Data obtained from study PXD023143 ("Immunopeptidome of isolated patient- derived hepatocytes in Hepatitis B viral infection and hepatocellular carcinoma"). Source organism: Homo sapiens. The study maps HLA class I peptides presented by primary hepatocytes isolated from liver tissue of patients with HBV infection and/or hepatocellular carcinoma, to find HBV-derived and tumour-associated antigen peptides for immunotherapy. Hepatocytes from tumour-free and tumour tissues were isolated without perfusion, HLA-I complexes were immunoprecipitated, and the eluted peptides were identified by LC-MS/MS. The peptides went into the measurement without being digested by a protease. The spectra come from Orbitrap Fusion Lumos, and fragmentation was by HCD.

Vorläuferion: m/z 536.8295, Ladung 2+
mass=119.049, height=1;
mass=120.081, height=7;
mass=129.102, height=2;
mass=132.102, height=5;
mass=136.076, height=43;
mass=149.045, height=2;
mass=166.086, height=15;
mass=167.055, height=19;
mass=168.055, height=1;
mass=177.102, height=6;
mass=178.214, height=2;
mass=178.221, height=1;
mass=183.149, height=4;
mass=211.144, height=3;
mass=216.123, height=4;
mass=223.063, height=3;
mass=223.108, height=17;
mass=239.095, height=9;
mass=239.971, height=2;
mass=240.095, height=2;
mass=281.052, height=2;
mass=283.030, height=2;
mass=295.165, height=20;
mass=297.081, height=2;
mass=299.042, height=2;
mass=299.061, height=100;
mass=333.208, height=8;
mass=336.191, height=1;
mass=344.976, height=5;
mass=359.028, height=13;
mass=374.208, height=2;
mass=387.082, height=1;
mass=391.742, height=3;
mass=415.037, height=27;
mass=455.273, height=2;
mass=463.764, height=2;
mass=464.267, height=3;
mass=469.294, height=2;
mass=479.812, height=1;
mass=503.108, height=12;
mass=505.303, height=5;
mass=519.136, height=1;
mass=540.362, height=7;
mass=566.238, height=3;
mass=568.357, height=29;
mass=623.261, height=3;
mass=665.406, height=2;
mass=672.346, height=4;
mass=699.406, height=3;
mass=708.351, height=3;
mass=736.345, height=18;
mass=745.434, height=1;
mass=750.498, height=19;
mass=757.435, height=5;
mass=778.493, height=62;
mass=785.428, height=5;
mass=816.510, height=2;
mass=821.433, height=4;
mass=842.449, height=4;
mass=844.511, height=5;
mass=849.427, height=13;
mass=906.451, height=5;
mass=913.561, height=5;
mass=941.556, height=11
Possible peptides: {"RQLGLPLYL": "high"}
PTMs: none | Monoisotopic mass: 1071.6441 Da | Mass error: +0.4 ppm | Share of listed intensity explained: 38% | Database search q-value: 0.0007 | Precursor neutral mass: 1071.644 Da | Order not fixed by the main ion series: R1-G4
Labelled peaks: 132.102 = y(1)+, 136.076 = Y immonium, 295.165 = y(2)+, 333.208 = b(6)++, 374.208 = internal-PLY, 455.273 = b(4)+, 505.303 = y(4)+, 540.362 = a(5)+, 568.357 = b(5)+, 665.406 = b(6)+, 750.498 = a(7)+, 778.493 = b(7)+, 913.561 = a(8)+, 941.556 = b(8)+